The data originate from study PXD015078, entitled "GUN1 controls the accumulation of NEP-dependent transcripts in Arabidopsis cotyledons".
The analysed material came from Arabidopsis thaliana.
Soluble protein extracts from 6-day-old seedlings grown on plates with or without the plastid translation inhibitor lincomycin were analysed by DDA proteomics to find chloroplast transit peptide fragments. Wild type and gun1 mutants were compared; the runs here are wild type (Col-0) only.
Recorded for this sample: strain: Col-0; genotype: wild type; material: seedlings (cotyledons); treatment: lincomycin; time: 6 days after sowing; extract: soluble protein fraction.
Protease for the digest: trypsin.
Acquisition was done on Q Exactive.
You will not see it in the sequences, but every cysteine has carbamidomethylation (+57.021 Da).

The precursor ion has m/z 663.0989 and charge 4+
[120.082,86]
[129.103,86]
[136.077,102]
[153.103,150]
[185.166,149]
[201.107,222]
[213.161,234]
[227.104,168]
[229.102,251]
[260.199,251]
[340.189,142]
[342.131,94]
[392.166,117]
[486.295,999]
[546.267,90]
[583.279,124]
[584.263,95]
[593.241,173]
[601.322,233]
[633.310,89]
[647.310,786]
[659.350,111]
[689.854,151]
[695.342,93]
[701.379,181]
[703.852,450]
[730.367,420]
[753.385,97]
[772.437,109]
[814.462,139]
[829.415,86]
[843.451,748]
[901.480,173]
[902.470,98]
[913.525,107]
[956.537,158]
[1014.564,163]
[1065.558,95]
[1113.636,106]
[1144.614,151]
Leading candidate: PMYSNPPLHGAQLVSTILEDPELK
Confidence: 99%
Alternative assignments: nothing close
Explained intensity: 75%; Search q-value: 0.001; Observed mass: 2648.366 Da; Order not fixed by the main ion series: P1-M2, S4-N5, P6-A11, S15-T16, P21-E22, L23-K24
Fragment ions: 129.10 is y(1)-H2O; 136.08 is Imm-Y; 185.17 is int. LV-CO; 201.11 is a(2); 213.16 is int. LV; 227.10 is int. PE; 229.10 is b(2); 260.20 is y(2); 340.19 is int. PEL; 342.13 is int. EDP; 392.17 is b(3); 486.30 is y(4); 583.28 is b(11)^2; 593.24 is b(5); 601.32 is y(5); 647.31 is b(12)^2; 695.34 is b(13)-NH3^2; 703.85 is b(13)^2; 730.37 is y(6); 753.39 is b(14)^2; 843.45 is y(7); 956.54 is y(8); 1144.61 is y(10)